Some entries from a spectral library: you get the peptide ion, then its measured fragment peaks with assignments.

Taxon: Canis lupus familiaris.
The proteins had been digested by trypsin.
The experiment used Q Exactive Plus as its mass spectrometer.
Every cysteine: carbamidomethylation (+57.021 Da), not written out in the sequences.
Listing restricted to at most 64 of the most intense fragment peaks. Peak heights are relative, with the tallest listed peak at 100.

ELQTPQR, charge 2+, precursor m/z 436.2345
#1 x=67.193; rel=8
#2 x=70.066; rel=38; id=imm(P)
#3 x=71.050; rel=18
#4 x=72.081; rel=14
#5 x=74.061; rel=6; id=imm(T)
#6 x=84.081; rel=34
#7 x=86.097; rel=75; id=imm(L/I)
#8 x=101.071; rel=96; id=imm(Q)
#9 x=101.108; rel=4
#10 x=102.055; rel=13; id=a1
#11 x=110.071; rel=16
#12 x=112.087; rel=7; id=imm(R-NH3)
#13 x=115.087; rel=4
#14 x=116.071; rel=4
#15 x=120.081; rel=12
#16 x=122.071; rel=4
#17 x=129.066; rel=25
#18 x=129.102; rel=40
#19 x=140.070; rel=4
#20 x=147.113; rel=32
#21 x=167.093; rel=13
#22 x=169.134; rel=5
#23 x=175.119; rel=60; id=y1
#24 x=184.108; rel=5
#25 x=185.092; rel=12
#26 x=195.088; rel=35
#27 x=196.144; rel=13
#28 x=197.129; rel=100
#29 x=200.619; rel=19
#30 x=212.103; rel=7
#31 x=213.087; rel=15
#32 x=214.155; rel=12
#33 x=215.139; rel=60; id=a2
#34 x=225.122; rel=27; id=b2-H2O
#35 x=230.113; rel=5
#36 x=242.150; rel=13
#37 x=243.109; rel=5
#38 x=243.134; rel=7; id=b2
#39 x=257.160; rel=5
#40 x=258.145; rel=11
#41 x=275.169; rel=4
#42 x=297.160; rel=8
#43 x=297.654; rel=8
#44 x=303.178; rel=6; id=y2
#45 x=306.162; rel=19
#46 x=306.669; rel=4
#47 x=353.181; rel=22; id=b3-H2O
#48 x=356.196; rel=4
#49 x=372.241; rel=8
#50 x=388.255; rel=5
#51 x=400.177; rel=4
#52 x=400.231; rel=73; id=y3
#53 x=418.688; rel=6
#54 x=418.737; rel=4
#55 x=419.201; rel=7
#56 x=427.246; rel=7
#57 x=457.251; rel=9
#58 x=466.240; rel=13
#59 x=501.278; rel=41; id=y4
#60 x=564.244; rel=7
#61 x=579.326; rel=5
#62 x=629.337; rel=32; id=y5
#63 x=677.331; rel=19
#64 x=800.434; rel=4
Estimated probability: 98%